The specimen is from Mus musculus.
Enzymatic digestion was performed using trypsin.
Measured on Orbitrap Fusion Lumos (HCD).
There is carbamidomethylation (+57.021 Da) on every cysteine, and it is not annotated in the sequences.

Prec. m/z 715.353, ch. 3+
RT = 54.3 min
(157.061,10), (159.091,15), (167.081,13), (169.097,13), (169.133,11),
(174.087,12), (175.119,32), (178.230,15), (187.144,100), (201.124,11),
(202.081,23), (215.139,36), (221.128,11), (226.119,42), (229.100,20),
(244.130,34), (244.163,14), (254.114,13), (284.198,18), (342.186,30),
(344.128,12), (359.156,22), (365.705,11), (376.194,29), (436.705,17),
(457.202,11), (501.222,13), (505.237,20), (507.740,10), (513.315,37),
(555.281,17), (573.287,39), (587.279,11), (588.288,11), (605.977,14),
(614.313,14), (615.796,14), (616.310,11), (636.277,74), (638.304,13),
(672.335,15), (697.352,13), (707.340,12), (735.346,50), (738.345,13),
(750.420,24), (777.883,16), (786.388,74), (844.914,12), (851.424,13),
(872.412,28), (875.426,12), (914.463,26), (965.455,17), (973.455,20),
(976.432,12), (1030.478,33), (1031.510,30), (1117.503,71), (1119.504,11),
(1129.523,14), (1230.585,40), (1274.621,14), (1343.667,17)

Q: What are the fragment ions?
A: 187.14 [a2], 636.28 [y6], 786.39 [y15 2+], 1117.50 [y11], 735.35 [y7], 1230.59 [y12], 573.29 [b5], 215.14 [b2], 244.13 [internal DK], 1030.48 [y10], 175.12 [y1], 342.19 [internal PML], 376.19 [y4], 872.41 [y8], 914.46 [b8], 202.08 [internal GSG], 359.16 [internal DKD], 229.10 [internal PM], 505.24 [y5], 973.46 [y9], 436.71 [y8 2+], 965.46 [y18 2+], 555.28 [b5-H2O], 1343.67 [y13], 777.88 [y15-NH3 2+], 672.34 [y13 2+], 615.80 [y12 2+], 344.13 [internal DPM], 201.12 [internal LS]

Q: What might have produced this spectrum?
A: TLDKDPMLLSGTHVMEGSGR (99%)

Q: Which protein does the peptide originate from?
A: Plasma membrane calcium-transporting ATPase 4 (Atp2b4, Q6Q477), residues 249 to 268.

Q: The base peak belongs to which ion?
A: m/z 187.144 is a2: the first 2 residues (TL), charge 1+, minus CO.

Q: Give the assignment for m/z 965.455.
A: The annotation at m/z 965.455 is y18 2+, which stands for the last 18 residues (DKDPMLLSGTHVMEGSGR), charge 2+.

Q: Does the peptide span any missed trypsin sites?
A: Missed after K4; count 1.